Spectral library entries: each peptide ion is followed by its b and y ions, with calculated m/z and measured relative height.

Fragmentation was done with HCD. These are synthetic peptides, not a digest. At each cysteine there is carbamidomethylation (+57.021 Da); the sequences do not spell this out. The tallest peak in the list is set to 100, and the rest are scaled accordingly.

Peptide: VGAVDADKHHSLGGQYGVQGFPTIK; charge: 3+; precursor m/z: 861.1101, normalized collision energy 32
147.113; 19 = y1,
157.097; 46 = b2,
228.134; 87 = b3,
260.197; 22 = y2,
327.203; 12 = b4,
361.245; 7 = y3,
442.230; 10 = b5,
458.297; 100 = y4,
513.267; 3 = b6,
515.757; 3 = b10++,
559.273; 13 = b11++,
605.366; 7 = y5,
615.815; 7 = b12++,
628.294; 10 = b7,
644.326; 7 = b13++,
662.387; 33 = y6,
672.836; 9 = b14++,
736.866; 22 = b15++,
756.389; 3 = b8,
790.446; 25 = y7,
818.397; 16 = b16++,
844.941; 13 = y16++,
846.908; 19 = b17++,
889.514; 7 = y8,
893.448; 4 = b9,
896.442; 16 = b18++,
913.471; 10 = y17++,
946.536; 45 = y9,
960.472; 12 = b19++,
977.518; 10 = y18++,
988.982; 18 = b20++,
1030.506; 7 = b10,
1035.032; 7 = y19++,
1062.516; 22 = b21++,
1070.550; 13 = y20++,
1109.599; 27 = y10,
1111.043; 4 = b22++,
1117.538; 3 = b11,
1128.064; 30 = y21++,
1161.567; 3 = b23++,
1177.598; 10 = y22++,
1213.117; 4 = y23++,
1230.623; 6 = b12,
1241.627; 9 = y24++,
1287.644; 3 = b13,
1294.679; 6 = y12,
1351.700; 22 = y13,
1464.785; 7 = y14,
1551.817; 12 = y15,
1688.875; 4 = y16

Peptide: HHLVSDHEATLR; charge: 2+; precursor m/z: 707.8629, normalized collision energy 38
175.119; 25 = y1,
275.125; 100 = b2,
288.203; 6 = y2,
388.209; 12 = b3,
389.251; 5 = y3,
460.288; 18 = y4,
464.728; 4 = y8++,
487.278; 4 = b4,
513.741; 3 = b9++,
514.262; 7 = y9++,
589.330; 8 = y5,
639.333; 10 = y11++,
726.389; 83 = y6,
841.416; 8 = y7,
928.448; 41 = y8,
1027.517; 79 = y9,
1140.601; 93 = y10,
1277.660; 9 = y11

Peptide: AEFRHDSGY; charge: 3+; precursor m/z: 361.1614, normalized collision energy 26
182.081; 23 = y1,
201.087; 11 = b2,
239.103; 5 = y2,
321.161; 4 = b5++,
378.675; 24 = b6++,
422.191; 31 = b7++,
441.199; 12 = y7++,
450.702; 100 = b8++,
504.257; 3 = b4,
505.720; 11 = y8++,
641.315; 4 = b5

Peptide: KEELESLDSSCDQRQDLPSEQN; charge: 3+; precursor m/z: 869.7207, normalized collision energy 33
133.061; 49 = y1,
258.145; 10 = b2,
261.119; 37 = y2,
387.187; 14 = b3,
390.162; 5 = y3,
477.194; 4 = y4,
500.271; 15 = b4,
574.247; 92 = y5,
629.314; 18 = b5,
687.331; 7 = y6,
716.346; 13 = b6,
829.430; 17 = b7,
832.352; 4 = y14++,
839.373; 10 = b14++,
903.402; 7 = b15++,
944.457; 22 = b8,
960.916; 100 = b16++,
1017.458; 48 = b17++,
1109.500; 5 = b19++

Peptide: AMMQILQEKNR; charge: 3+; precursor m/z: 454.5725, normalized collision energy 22
203.085; 10 = b2,
337.683; 1 = y5++,
394.225; 4 = y6++,
450.767; 9 = y7++,
514.796; 18 = y8++,
580.316; 100 = y9++,
645.836; 9 = y10++,
674.358; 2 = y5,
787.442; 2 = y6,
900.526; 2 = y7

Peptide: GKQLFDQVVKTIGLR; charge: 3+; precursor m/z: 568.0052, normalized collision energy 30
175.119; 9 = y1,
186.124; 71 = b2,
288.203; 2 = y2,
314.182; 25 = b3,
344.229; 10 = y6++,
345.224; 15 = y3,
393.763; 7 = y7++,
409.214; 2 = b7++,
427.266; 12 = b4,
443.298; 4 = y8++,
458.309; 12 = y4,
458.748; 2 = b8++,
507.327; 25 = y9++,
559.356; 45 = y5,
564.840; 24 = y10++,
574.335; 4 = b5,
622.854; 3 = b11++,
638.375; 73 = y11++,
687.451; 37 = y6,
689.362; 7 = b6,
694.917; 99 = y12++,
758.946; 100 = y13++,
786.520; 30 = y7,
817.420; 6 = b7,
885.588; 8 = y8,
916.489; 8 = b8,
1013.647; 4 = y9,
1015.557; 5 = b9,
1128.674; 5 = y10,
1275.742; 6 = y11

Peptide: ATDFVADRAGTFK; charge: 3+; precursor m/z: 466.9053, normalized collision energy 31
147.113; 27 = y1,
173.092; 24 = b2,
288.119; 6 = b3,
294.181; 10 = y2,
340.198; 3 = y6++,
395.229; 2 = y3,
397.711; 3 = y7++,
433.230; 32 = y8++,
452.250; 2 = y4,
482.764; 48 = y9++,
523.287; 2 = y5,
556.298; 58 = y10++,
613.812; 100 = y11++,
664.336; 29 = y12++,
679.389; 7 = y6,
794.416; 7 = y7,
865.453; 33 = y8,
964.521; 11 = y9,
1111.589; 1 = y10

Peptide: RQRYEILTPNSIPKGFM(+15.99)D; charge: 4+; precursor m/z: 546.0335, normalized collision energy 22
134.045; 8 = y1,
281.080; 1 = y2,
355.663; 16 = y6++,
412.205; 1 = y7++,
424.567; 3 = b10+++,
453.577; 24 = b11+++,
480.275; 2 = b7++,
530.799; 27 = b8++,
561.268; 2 = y10++,
634.351; 4 = b16+++,
636.346; 23 = b10++,
679.862; 99 = b11++,
683.363; 7 = b17+++,
710.318; 100 = y6,
736.404; 19 = b12++,
823.402; 1 = y7,
910.434; 2 = y8

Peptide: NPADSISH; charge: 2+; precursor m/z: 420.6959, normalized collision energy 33
156.077; 100 = y1,
212.103; 11 = b2,
243.109; 67 = y2,
283.140; 4 = b3,
356.193; 17 = y3,
363.674; 22 = y7++,
443.225; 16 = y4,
558.252; 23 = y5,
629.289; 27 = y6,
726.342; 5 = y7

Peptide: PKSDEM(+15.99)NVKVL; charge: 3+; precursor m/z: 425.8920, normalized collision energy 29
132.102; 100 = y1,
214.611; 14 = b4++,
226.155; 37 = b2,
231.170; 30 = y2,
279.132; 8 = b5++,
313.187; 7 = b3,
352.650; 14 = b6++,
359.265; 64 = y3,
360.210; 4 = y6++,
409.671; 14 = b7++,
428.214; 36 = b4,
458.334; 24 = y4,
459.205; 8 = b8++,
523.253; 20 = b9++,
557.257; 19 = b5,
572.377; 31 = y5,
572.787; 36 = b10++,
589.808; 8 = y10++,
704.292; 10 = b6,
719.412; 5 = y6,
818.335; 17 = b7,
917.403; 32 = b8,
1045.498; 4 = b9

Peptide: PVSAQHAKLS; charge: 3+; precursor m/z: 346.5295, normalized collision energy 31
106.050; 61 = y1,
110.071; 90 = Imm-H,
197.128; 36 = b2,
219.134; 25 = y2,
278.166; 24 = y5++,
284.160; 16 = b3,
310.661; 9 = b6++,
346.180; 20 = b7++,
347.229; 100 = y3,
355.198; 21 = b4,
377.714; 21 = y7++,
410.227; 6 = b8++,
418.266; 29 = y4,
421.230; 51 = y8++,
470.764; 10 = y9++,
483.256; 13 = b5,
555.325; 37 = y5,
754.421; 14 = y7,
841.453; 20 = y8

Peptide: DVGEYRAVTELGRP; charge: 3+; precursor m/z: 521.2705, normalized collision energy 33
116.071; 2 = y1,
215.103; 8 = b2,
329.193; 3 = y3,
442.277; 6 = y4,
499.791; 1 = y9++,
571.320; 2 = y5,
581.322; 18 = y10++,
645.844; 4 = y11++,
672.367; 5 = y6,
674.354; 100 = y12++,
791.368; 1 = b7,
842.473; 1 = y8

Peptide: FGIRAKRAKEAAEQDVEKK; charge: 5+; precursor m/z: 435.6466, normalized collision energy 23
138.108; 11 = y2++,
147.113; 6 = y1,
205.097; 3 = b2,
252.163; 40 = y4++,
275.208; 13 = y2,
309.676; 3 = y5++,
343.554; 3 = b9+++,
373.706; 6 = y6++,
386.568; 6 = b10+++,
404.250; 35 = y3,
410.247; 8 = b11+++,
433.926; 19 = b12+++,
438.227; 6 = y7++,
473.746; 8 = y8++,
476.941; 37 = b13+++,
509.264; 8 = y9++,
514.827; 8 = b9++,
519.627; 16 = b14+++,
557.969; 100 = b15+++,
567.648; 2 = y15+++,
579.349; 3 = b10++,
590.992; 6 = b16+++,
614.867; 3 = b11++,
618.346; 18 = y5,
634.006; 11 = b17+++,
650.386; 5 = b12++,
714.907; 5 = b13++,
746.404; 2 = y6,
836.450; 2 = b15++

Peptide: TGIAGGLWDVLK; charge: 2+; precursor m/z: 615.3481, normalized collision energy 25
147.113; 6 = y1,
159.076; 9 = b2,
260.197; 6 = y2,
272.160; 56 = b3,
343.198; 24 = b4,
359.265; 3 = y3,
400.219; 4 = b5,
457.241; 2 = b6,
474.292; 5 = y4,
479.771; 3 = y9++,
536.313; 14 = y10++,
564.824; 2 = y11++,
570.325; 3 = b7,
660.372; 13 = y5,
756.404; 1 = b8,
773.456; 6 = y6,
830.477; 18 = y7,
871.431; 2 = b9,
887.499; 78 = y8,
958.536; 100 = y9,
970.499; 2 = b10,
1071.620; 4 = y10,
1083.583; 2 = b11,
1128.641; 2 = y11